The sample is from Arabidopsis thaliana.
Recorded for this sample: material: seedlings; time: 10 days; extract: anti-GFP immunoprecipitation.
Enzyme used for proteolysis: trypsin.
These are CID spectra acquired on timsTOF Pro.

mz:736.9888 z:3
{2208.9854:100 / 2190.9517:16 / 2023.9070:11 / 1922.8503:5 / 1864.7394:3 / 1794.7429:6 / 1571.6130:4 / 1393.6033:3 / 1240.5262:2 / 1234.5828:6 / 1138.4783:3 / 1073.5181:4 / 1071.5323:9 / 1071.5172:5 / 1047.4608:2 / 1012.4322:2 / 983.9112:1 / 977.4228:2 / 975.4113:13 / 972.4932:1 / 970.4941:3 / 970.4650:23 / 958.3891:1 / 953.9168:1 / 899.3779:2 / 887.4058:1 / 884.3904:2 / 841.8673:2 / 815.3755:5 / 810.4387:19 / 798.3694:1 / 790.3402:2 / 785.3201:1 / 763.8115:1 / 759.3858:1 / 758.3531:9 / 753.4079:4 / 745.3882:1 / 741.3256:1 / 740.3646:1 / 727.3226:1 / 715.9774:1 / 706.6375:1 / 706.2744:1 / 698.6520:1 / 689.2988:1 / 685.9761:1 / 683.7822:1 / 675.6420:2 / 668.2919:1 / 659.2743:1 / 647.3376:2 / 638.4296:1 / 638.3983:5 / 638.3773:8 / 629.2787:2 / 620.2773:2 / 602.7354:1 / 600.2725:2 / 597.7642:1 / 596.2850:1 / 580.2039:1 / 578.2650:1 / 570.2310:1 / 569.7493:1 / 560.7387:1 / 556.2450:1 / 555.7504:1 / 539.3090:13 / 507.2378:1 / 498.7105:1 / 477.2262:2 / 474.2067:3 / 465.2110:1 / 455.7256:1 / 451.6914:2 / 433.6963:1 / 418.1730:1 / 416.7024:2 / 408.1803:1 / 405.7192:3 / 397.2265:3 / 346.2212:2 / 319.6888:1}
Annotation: {"539.3090": "y5", "638.3773": "y6 +V", "319.6888": "y6(2+)", "753.4079": "y7 +D", "810.4387": "y8 +G", "405.7192": "y8(2+)", "970.4650": "y9 +C[Carbamidomethyl]", "1071.5172": "y10 +T", "1234.5828": "y11 +Y", "1794.7429": "y17", "1922.8503": "y18 +K", "2023.9070": "y19 +T", "1012.4322": "y19(2+)", "758.3531": "b8", "815.3755": "b9 +G", "408.1803": "b9(2+)", "975.4113": "b10 +C[Carbamidomethyl]", "1138.4783": "b11 +Y", "569.7493": "b11(2+)", "1571.6130": "b15", "1864.7394": "b18 +VGH", "477.2262": "y9-17(2+)", "689.2988": "y12-17(2+)", "397.2265": "b4-18", "741.3256": "b8-17", "958.3891": "b10-17", "560.7387": "b11-18(2+)", "2208.9854": "precursor"}
First choice: [Carbamidomethyl]-GATKGGNDGC[Carbamidomethyl]YTC[Carbamidomethyl]GDVGHVAR (60%); GATK[Carbamidomethyl]GGNDGC[Carbamidomethyl]YTC[Carbamidomethyl]GDVGHVAR (5%)
Too few site-determining ions to place the modification firmly.
Observed mass: 2207.945 Da